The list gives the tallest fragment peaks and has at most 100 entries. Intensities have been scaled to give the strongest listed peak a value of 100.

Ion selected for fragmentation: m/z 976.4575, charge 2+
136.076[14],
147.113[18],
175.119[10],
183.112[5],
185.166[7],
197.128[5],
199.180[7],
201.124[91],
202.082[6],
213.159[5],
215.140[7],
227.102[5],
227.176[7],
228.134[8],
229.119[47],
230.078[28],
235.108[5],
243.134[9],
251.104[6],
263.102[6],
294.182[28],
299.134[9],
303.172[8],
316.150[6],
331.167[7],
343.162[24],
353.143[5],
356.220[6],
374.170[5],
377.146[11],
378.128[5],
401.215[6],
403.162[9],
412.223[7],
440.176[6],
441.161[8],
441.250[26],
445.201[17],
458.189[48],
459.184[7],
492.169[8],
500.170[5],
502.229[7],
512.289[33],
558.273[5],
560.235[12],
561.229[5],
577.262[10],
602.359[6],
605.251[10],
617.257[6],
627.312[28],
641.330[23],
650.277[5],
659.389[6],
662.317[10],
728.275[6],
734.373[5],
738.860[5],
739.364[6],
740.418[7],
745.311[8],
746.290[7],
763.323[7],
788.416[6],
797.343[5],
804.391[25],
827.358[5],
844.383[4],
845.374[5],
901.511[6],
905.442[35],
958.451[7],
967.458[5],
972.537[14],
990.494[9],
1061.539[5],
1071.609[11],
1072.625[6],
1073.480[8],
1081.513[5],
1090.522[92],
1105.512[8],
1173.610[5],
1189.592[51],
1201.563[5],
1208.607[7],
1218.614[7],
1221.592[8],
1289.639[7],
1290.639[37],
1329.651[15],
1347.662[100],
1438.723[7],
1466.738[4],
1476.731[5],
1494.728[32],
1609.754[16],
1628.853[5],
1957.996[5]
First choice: DLNDFGTVNATYEAFFK
Assignment confidence: confident
Other candidates: n/a
Mods: none | Elemental formula: C90H126N20O29 | Monoisotopic mass: 1950.9000 Da | Error: +0.3 ppm | Matched intensity: 67% | Cleavages seen: 14 of 16 | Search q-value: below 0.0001 | Source protein: 2-iminobutanoate/2-iminopropanoate deaminase (GPY51_10205, A0A6L9JJ09) | Position in protein: 80-96 | Species: Photorhabdus laumondii
Ions assigned: 136.076 = imm Y | 147.113 = y(1) | 201.124 = a(2) | 202.082 = internal ND-CO | 228.134 = internal LN | 229.119 = b(2) | 230.078 = internal ND | 235.108 = internal DF-CO | 263.102 = internal DF | 294.182 = y(2) | 343.162 = b(3) | 377.146 = internal NDF | 440.176 = b(4)-H2O | 441.161 = b(4)-NH3 | 441.250 = y(3) | 458.189 = b(4) | 459.184 = b(4) M+1 | 512.289 = y(4) | 577.262 = a(5) | 605.251 = b(5) | 641.330 = y(5) | 738.860 = y(13)-H2O++ | 739.364 = y(13)-H2O++ M+1 | 745.311 = b(7)-H2O | 763.323 = b(7) | 804.391 = y(6) | 844.383 = b(8)-H2O | 845.374 = b(8)-NH3 | 905.442 = y(7) | 967.458 = p-H2O++ | 1090.522 = y(9) | 1189.592 = y(10) | 1290.639 = y(11) | 1329.651 = y(12)-H2O | 1347.662 = y(12) | 1494.728 = y(13) | 1609.754 = y(14)

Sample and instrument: The sample was obtained from Photorhabdus laumondii. The digest was prepared with trypsin. Instrument: Q Exactive.